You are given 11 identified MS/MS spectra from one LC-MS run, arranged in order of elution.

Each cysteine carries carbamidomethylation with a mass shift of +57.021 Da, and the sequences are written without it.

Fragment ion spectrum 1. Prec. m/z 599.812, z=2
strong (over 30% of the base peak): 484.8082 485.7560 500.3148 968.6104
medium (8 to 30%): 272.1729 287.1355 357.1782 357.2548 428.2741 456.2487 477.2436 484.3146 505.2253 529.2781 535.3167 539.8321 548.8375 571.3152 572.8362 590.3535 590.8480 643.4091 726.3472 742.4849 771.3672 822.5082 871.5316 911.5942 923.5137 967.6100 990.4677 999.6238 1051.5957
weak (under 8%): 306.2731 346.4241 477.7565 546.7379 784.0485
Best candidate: LDQVEADRPR (confidence 99%)
Fragment ions:
y2: 272.17
b3: 357.18
y3: 428.27
b4: 456.25
y8-NH3++: 477.24
y8++: 485.76
y6-NH3: 726.35

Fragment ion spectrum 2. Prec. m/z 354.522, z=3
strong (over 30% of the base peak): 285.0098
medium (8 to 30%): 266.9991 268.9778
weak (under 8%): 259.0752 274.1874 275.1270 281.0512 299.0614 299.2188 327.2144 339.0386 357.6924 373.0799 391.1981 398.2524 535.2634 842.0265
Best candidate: RGIAENM[+15.9949]VR (confidence 90%)
Fragment ions:
y2: 274.19
a3: 299.22
b3: 327.21
b4: 398.25
y4: 535.26

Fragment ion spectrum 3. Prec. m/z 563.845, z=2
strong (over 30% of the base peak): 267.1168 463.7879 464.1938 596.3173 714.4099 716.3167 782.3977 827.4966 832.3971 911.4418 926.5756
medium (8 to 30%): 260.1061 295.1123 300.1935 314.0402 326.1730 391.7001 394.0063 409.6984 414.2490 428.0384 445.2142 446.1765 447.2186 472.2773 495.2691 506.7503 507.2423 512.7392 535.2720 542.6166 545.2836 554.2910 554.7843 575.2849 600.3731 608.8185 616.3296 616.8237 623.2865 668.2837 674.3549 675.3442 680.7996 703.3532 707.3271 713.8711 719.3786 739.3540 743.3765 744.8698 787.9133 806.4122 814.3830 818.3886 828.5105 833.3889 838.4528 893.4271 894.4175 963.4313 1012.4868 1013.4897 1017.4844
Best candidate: TVVLNKPVEK (confidence 99%)
Fragment ions:
b3: 300.19
internal PVE: 326.17
y7++: 414.25
y8++: 463.79
y4: 472.28
y5: 600.37
y6: 714.41
y7: 827.50
y8: 926.58
Another precursor seems to contribute: LTEWTNHPK (2+), giving y4 495.27, y5 596.32, y6 782.40, y7 911.44, y8 1012.49

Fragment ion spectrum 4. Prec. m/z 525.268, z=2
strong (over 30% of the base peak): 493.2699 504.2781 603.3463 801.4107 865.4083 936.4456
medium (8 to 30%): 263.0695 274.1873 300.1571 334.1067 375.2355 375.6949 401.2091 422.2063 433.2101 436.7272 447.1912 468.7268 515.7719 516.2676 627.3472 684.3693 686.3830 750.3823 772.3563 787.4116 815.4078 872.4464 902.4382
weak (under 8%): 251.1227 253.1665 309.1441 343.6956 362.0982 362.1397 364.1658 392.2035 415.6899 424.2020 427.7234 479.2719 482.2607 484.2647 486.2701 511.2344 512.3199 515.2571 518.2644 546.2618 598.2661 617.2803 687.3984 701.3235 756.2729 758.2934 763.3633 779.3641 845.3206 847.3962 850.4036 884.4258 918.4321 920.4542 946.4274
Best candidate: LADM[+15.9949]VETVR (confidence 99%)
Fragment ions:
internal DM[+15.9949]: 263.07
y2: 274.19
b3: 300.16
internal ADM[+15.9949]: 334.11
y6-CH4SO++: 343.70
internal DM[+15.9949]V: 362.14
y3: 375.24
y6++: 375.69
y7-CH4SO++: 401.21
y7-H2O++: 424.20
y7++: 433.21
y8-CH4SO++: 436.73
b4: 447.19
y8++: 468.73
b5-CH4SO: 482.26
y4-H2O: 486.27
precursor-CH4SO++: 493.27
y4: 504.28
precursor-H2O++: 516.27
a5: 518.26
b5: 546.26
y5: 603.35
y6-CH4SO: 686.38
y6: 750.38
y7-CH4SO: 801.41
y7-H2O: 847.40
y7: 865.41
y8-CH4SO: 872.45
y8-H2O: 918.43
y8: 936.45
Another precursor seems to contribute: EHHVNLSCSFCGK (3+), giving y3 364.17, y4 511.23, y5 598.27, b5 617.28, y6 758.29

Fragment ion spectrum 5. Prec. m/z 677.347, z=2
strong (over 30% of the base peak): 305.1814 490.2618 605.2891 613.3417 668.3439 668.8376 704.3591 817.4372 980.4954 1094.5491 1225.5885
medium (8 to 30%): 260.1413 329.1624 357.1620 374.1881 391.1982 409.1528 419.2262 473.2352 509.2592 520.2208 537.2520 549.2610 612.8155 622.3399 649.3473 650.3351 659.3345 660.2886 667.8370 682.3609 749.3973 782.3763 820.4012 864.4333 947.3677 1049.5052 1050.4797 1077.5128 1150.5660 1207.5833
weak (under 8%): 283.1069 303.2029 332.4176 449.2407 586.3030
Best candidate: KMNYLVDANTGK (confidence 99%)
Fragment ions:
b2: 260.14
y3: 305.18
b3-NH3: 357.16
b3: 374.19
internal NYL: 391.20
internal MNY: 409.15
y4: 419.23
y5-NH3: 473.24
y5: 490.26
b4-NH3: 520.22
b4: 537.25
y6: 605.29
a5: 622.34
b5: 650.34
precursor-H2O++: 668.34
precursor-NH3++: 668.84
y7: 704.36
b6: 749.40
y8: 817.44
b7: 864.43
y9: 980.50
b9: 1049.51
y10-NH3: 1077.51
y10: 1094.55
b10: 1150.57
b11: 1207.58
y11: 1225.59

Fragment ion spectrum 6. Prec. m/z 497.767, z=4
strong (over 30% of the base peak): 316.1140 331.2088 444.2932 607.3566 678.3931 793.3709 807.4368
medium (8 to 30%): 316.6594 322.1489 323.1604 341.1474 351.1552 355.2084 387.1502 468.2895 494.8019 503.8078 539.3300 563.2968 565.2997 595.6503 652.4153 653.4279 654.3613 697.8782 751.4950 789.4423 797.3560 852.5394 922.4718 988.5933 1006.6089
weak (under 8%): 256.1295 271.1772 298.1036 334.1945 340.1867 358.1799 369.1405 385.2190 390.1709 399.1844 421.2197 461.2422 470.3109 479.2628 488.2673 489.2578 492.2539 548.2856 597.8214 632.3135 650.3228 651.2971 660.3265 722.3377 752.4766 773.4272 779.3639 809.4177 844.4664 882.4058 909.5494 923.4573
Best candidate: ANPSHVAASM[+15.9949]PGTVIALHAK (confidence 90%)
Fragment ions:
y3: 355.21
y11+++: 385.22
y4: 468.29
y10-H2O++: 494.80
y10++: 503.81
y5: 539.33
y6: 652.42
y7: 751.50
y17-H2O++: 844.47
y8: 852.54
y9: 909.55
y10-H2O: 988.59
y10: 1006.61
Another precursor seems to contribute: ADEAYLVGR (2+), giving b3 316.11, y3 331.21, b4 387.15, y4 444.29, y5 607.36, y6 678.39, y7 807.44

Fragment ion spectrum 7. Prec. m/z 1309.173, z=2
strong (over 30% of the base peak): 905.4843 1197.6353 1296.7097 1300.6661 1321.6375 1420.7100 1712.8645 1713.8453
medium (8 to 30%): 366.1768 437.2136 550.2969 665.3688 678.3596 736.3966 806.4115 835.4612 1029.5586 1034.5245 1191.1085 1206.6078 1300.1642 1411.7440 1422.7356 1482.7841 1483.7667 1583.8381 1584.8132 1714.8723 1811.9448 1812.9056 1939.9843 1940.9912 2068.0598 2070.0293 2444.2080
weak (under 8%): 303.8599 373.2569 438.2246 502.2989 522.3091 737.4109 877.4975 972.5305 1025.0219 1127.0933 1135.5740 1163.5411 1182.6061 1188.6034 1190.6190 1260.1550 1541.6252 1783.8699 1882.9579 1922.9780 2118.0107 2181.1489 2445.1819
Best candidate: VHEAIQQVETADVPAGHVAYEVVR (confidence 99%)
Fragment ions:
b3: 366.18
y3: 373.26
b4: 437.21
y4: 502.30
b5: 550.30
y5: 665.37
b6: 678.36
y6: 736.40
b7: 806.41
y7: 835.46
b8: 905.48
y8: 972.53
y9: 1029.56
b9: 1034.52
b10: 1135.57
y22-NH3++: 1182.61
b11-H2O: 1188.60
y22++: 1191.11
y11: 1197.64
b11: 1206.61
y12: 1296.71
precursor-H2O++: 1300.16
precursor-NH3++: 1300.67
b12: 1321.64
y13: 1411.74
b13: 1420.71
y14: 1482.78
y15: 1583.84
y16: 1712.86
y17: 1811.94
y18-NH3: 1922.98
y18: 1939.98
y18 isotope: 1940.99
y19: 2068.06
y20: 2181.15

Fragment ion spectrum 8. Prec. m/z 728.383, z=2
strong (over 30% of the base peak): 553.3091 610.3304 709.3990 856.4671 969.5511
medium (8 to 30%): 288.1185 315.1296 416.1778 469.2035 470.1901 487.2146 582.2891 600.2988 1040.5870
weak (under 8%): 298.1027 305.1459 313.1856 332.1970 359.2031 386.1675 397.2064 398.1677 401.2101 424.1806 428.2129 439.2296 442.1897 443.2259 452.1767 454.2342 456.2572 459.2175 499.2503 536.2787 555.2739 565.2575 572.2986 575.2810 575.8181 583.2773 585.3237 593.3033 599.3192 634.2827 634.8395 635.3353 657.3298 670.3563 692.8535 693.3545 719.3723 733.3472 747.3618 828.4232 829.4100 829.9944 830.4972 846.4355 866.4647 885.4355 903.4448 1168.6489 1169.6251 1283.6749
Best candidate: TADQAIFVGPPPSR (confidence 99%)
Fragment ions:
b3: 288.12
internal QAI: 313.19
internal ADQ: 315.13
internal AIF: 332.20
y3: 359.20
internal ADQA: 386.17
b4-H2O: 398.17
b4: 416.18
internal DQAI: 428.21
y4-NH3: 439.23
y4: 456.26
a5: 459.22
b5-H2O: 469.20
b5-NH3: 470.19
b5: 487.21
y5-NH3: 536.28
y5: 553.31
y11-H2O++: 575.82
b6-H2O: 582.29
b6-NH3: 583.28
y6-NH3: 593.30
b6: 600.30
y6: 610.33
y7: 709.40
precursor-H2O++: 719.37
b7: 747.36
b8-H2O: 828.42
b8-NH3: 829.41
b8: 846.44
y8: 856.47
y9: 969.55
y10: 1040.59
y11: 1168.65
y12: 1283.67

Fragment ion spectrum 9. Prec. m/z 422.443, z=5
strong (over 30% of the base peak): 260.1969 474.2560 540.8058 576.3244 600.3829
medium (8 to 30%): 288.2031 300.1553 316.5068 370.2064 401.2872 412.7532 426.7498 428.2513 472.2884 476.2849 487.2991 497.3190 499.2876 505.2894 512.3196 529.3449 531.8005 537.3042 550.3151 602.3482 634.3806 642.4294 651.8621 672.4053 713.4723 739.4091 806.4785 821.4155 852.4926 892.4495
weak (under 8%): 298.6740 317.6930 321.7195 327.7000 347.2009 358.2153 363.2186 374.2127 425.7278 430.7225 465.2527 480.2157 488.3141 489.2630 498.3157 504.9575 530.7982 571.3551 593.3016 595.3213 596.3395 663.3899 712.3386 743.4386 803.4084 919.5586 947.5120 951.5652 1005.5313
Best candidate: KLEGAPPLLELPTDHPRPK (confidence 99%)
Fragment ions:
b6++: 298.67
internal LEG: 300.16
y8+++: 316.51
y5++: 317.69
b7++: 347.20
y7++: 425.73
b4: 428.25
y8-H2O++: 465.25
y8++: 474.26
y4: 497.32
b5: 499.29
y13+++: 504.96
y13+++ isotope: 505.29
y9++: 530.80
y14+++: 537.30
y10++: 595.32
b6: 596.34
y5: 634.38
y11++: 651.86
b8: 806.48
b9: 919.56
y8: 947.51
Another precursor seems to contribute: IAEVLHINDLK (3+), giving y2 260.20, y5 602.35, y6 739.41, y7 852.49, y8 951.57, b9 1005.53

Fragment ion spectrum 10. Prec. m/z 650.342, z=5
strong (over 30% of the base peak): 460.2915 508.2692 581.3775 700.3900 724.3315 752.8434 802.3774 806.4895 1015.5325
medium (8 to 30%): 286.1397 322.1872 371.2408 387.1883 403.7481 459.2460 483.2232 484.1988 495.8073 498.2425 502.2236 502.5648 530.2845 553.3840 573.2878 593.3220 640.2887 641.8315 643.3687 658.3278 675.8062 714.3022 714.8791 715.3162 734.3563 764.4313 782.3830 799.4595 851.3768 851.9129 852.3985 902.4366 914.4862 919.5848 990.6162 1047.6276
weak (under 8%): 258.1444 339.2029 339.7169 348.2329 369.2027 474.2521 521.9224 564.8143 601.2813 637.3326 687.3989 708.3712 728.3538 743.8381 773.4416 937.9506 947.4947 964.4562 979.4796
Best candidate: RLTPLPQLAGPQTATVVGPAGEEIHTDEHGR (confidence 99%)
Fragment ions:
internal LPQ: 339.20
b6++: 339.72
y3: 369.20
b3: 371.24
b7++: 403.75
b8++: 460.29
y13+++: 483.22
b9++: 495.81
y4: 498.24
a5: 553.38
b5: 581.38
y11++: 640.29
y12++: 675.81
b13++: 687.40
y13++: 724.33
y21+++: 734.36
y14-H2O++: 743.84
y14++: 752.84
b15-H2O++: 764.43
b15++: 773.44
y15++: 802.38
b7: 806.49
y7: 851.38
y16++: 851.91
y17++: 902.44
y18++: 937.95
y8: 964.46
y19-H2O++: 979.48
b9: 990.62
b10: 1047.63

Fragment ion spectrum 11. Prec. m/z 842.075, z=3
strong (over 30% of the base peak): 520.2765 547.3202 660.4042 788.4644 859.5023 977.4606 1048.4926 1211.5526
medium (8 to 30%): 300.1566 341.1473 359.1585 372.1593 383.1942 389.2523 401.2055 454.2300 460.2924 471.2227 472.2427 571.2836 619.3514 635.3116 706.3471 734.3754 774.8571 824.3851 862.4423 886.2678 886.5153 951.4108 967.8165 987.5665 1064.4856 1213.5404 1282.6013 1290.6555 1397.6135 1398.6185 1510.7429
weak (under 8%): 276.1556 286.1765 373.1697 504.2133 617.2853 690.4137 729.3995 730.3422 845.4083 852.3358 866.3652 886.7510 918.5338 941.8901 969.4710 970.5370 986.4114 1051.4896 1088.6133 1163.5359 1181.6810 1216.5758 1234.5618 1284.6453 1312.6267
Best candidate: STPSPTPSSSTGFSDTQAQLSATLR (confidence 90%)
Fragment ions:
internal ATL: 286.18
internal PSSS: 359.16
b4: 373.17
internal TPSP: 383.19
y3: 389.25
y4: 460.29
y5: 547.32
b6: 571.28
y6: 660.40
y7: 788.46
b9-H2O: 824.39
y8: 859.50
y9-NH3: 970.54
y19++: 977.46
y9: 987.57
y10: 1088.61
b13: 1234.56
y12: 1290.66

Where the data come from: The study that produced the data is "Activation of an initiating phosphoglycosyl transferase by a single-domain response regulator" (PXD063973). The sample was obtained from Myxococcus xanthus DK 1622. Sample details: strain: DK1622 background; material: cells. Proteolysis: trypsin. MS instrument: Orbitrap Exploris 480 | fragmentation: HCD.